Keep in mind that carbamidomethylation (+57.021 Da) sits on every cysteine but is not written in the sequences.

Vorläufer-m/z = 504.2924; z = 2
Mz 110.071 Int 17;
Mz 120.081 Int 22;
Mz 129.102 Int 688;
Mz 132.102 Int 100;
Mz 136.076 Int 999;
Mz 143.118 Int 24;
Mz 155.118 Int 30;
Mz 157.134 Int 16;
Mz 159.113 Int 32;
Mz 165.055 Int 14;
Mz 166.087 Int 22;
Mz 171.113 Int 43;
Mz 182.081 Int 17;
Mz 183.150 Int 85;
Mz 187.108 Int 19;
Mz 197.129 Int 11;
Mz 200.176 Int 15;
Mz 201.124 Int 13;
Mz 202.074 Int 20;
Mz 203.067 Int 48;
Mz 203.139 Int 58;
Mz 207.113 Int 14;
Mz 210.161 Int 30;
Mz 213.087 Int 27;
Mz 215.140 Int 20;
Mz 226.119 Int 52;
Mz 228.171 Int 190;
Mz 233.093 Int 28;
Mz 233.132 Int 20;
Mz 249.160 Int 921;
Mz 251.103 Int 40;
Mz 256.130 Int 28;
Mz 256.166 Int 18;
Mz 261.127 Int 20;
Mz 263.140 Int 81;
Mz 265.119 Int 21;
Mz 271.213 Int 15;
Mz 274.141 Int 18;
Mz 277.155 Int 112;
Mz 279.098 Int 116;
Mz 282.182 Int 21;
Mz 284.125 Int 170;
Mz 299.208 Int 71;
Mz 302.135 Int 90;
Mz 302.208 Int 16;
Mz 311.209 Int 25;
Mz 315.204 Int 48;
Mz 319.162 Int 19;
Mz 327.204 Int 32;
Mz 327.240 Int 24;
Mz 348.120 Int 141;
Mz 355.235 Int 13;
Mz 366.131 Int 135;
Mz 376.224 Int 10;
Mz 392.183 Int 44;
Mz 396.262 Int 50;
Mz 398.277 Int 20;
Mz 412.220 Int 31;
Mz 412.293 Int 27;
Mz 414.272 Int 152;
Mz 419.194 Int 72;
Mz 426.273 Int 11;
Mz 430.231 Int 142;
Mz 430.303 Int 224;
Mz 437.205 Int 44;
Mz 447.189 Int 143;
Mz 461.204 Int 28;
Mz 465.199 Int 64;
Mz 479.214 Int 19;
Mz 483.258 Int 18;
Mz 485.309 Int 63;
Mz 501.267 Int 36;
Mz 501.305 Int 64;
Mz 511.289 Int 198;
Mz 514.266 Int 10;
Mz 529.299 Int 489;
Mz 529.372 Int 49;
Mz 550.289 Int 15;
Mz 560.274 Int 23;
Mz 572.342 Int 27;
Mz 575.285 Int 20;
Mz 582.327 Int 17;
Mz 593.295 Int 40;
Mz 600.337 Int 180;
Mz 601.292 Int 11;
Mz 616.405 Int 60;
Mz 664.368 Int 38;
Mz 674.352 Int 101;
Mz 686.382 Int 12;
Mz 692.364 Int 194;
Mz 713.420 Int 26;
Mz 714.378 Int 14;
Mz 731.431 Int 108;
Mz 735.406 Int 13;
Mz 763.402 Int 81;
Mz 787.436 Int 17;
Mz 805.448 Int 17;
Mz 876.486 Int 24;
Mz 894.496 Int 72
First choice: IYDSVKVAL
Conf.: 0.99
Mods: none | Theoretical neutral mass: 1006.5699 Da | Error: +0.3 ppm | Matched intensity: 50% | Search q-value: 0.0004 | Order taken from the database: none
Peaks accounted for:
| m/z | ion |
|---|---|
| 132.102 | y1 |
| 136.076 | imm(Y) |
| 203.139 | y2 |
| 249.160 | a2 |
| 277.155 | b2 |
| 284.125 | internal-DSV-18 |
| 299.208 | internal-KVA |
| 302.135 | internal-DSV |
| 302.208 | y3 |
| 315.204 | internal-SVK |
| 327.240 | internal-VKV |
| 348.120 | internal-YDS-18 |
| 366.131 | internal-YDS |
| 392.183 | b3 |
| 398.277 | internal-VKVA |
| 412.293 | y4-18 |
| 414.272 | internal-SVKV |
| 430.231 | b8-17^2 |
| 430.303 | y4 |
| 461.204 | b4-18 |
| 465.199 | internal-YDSV |
| 479.214 | b4 |
| 529.372 | y5 |
| 560.274 | b5-18 |
| 616.405 | y6 |
| 713.420 | y7-18 |
| 731.431 | y7 |
| 787.436 | b7-18 |
| 805.448 | b7 |
| 876.486 | b8 |
| 894.496 | y8 |

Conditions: This one is from Caenorhabditis elegans. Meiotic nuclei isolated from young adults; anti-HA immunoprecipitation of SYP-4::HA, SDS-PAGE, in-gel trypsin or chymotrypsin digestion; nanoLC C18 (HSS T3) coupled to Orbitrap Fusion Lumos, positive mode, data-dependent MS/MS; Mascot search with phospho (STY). Sample conditions: strain: syp-4::ha(ie29); gfp::cosa-1(meIs8); genotype: HA-tagged SYP-4, GFP-tagged COSA-1; material: meiotic nuclei from germline; time: young adult (48 hours after L1); medium: peptone-enriched nematode growth medium with E. coli OP50; treatment: bait: anti-HA antibody (SYP-4::HA); extract: anti-HA immunoprecipitation, in-gel digestion. The peptides result from digestion with chymotrypsin.